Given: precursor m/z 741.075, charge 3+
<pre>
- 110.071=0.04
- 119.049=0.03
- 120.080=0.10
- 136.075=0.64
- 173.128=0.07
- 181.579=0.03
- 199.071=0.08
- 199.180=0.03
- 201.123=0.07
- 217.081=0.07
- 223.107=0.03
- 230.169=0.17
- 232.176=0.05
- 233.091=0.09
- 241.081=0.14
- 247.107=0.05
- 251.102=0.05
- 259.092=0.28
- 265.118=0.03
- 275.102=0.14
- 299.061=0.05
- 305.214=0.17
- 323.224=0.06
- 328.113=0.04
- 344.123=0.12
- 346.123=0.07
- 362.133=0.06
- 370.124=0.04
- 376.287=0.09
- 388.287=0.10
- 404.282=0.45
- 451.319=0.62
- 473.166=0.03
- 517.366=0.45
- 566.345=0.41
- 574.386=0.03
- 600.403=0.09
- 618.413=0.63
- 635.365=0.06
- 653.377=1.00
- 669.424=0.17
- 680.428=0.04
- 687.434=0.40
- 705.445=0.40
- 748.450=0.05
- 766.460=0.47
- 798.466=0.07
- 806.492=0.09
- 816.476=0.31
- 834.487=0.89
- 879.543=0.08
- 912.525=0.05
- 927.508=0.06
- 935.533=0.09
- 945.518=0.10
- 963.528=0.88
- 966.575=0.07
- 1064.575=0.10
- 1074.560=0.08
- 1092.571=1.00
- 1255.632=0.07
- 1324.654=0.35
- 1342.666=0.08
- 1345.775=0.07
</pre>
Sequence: [+304.2071]-VLTSEEEYSLLSDK[+304.2071] 0.99
Modified residues: a TMTpro tag on the N-terminus and a TMTpro tag on K14; Calculated monoisotopic mass: 2220.2022 Da; Matched intensity: 87%; Bond coverage: 13 of 13; From protein: Protein Niban 1 (Niban1, Q3UW53); Species: Mus musculus; Observed mass: 2220.203 Da
Peak identities: b7+ = 1092.571, y3+ = 653.377, b5+ = 834.487, b6+ = 963.528, imm(Y) = 136.075, b3+ = 618.413, y1+ = 451.319, y4+ = 766.460, b2+ = 517.366, b1+ = 404.282, y2+ = 566.345, b4-H2O+ = 687.434, b4+ = 705.445, b9-H2O+ = 1324.654, b5-H2O+ = 816.476, internal EE = 259.092, tag ion = 305.214, internal EE-H2O = 241.081, b6-H2O+ = 945.518, a7+ = 1064.575, b3-H2O+ = 600.403, a6+ = 935.533, a1+ = 376.287, internal YS-H2O = 233.091, a5+ = 806.492, y5+ = 879.543, b7-H2O+ = 1074.560, internal SE-H2O = 199.071, b9+ = 1342.666, b8+ = 1255.632, y6+ = 966.575, internal SE = 217.081, internal SL = 201.123, internal SL-CO = 173.128, internal SEE = 346.123, y3-H2O+ = 635.365, internal YS = 251.102, y4-H2O+ = 748.450, internal SEE-H2O = 328.113, internal YS-CO = 223.107

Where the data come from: Sample from Mus musculus. Digestion was done with trypsin. The mass spectrometer used for acquisition was Orbitrap Fusion Lumos.